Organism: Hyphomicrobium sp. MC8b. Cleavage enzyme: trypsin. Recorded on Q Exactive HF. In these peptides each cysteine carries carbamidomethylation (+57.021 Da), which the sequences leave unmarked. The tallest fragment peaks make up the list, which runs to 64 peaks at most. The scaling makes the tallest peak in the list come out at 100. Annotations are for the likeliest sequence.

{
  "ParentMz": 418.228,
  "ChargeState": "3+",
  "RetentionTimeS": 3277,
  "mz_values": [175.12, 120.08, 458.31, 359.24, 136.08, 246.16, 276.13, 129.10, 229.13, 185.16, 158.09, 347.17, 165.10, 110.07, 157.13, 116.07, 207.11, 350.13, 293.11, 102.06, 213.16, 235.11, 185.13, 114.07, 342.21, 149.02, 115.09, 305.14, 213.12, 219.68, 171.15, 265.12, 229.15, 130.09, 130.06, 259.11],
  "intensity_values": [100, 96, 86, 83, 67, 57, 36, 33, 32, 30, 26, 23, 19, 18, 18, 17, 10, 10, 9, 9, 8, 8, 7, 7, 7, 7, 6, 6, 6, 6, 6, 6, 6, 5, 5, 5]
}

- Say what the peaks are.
  175.12 [y1 +R] | 246.16 [y2 +A] | 359.24 [y3 +I] | 458.31 [y4 +V] | 276.13 [b2 +FQ] | 347.17 [b3 +A] | 158.09 [y1-17] | 229.13 [y2-17] | 342.21 [y3-17] | 259.11 [b2-17] | 157.13 [internal IA-28] | 185.13 [internal IA] | 185.16 [internal VI-28] | 207.11 [internal AY-28] | 213.16 [internal VI] | 235.11 [internal AY] | 293.11 [internal YE] | 350.13 [internal YEG] | 102.06 [E immonium] | 120.08 [F immonium] | 136.08 [Y immonium]

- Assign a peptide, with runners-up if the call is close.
  FQAYEGVVIAR
Match confidence: firm
Other contenders: nothing close

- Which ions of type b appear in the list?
  b2 and b3.

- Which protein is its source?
  Large ribosomal subunit protein bL19 (rplS, A0A1I7NT53, Hyphomicrobium facile), residues 59 to 69 (not unique: other genes encoding it, 1).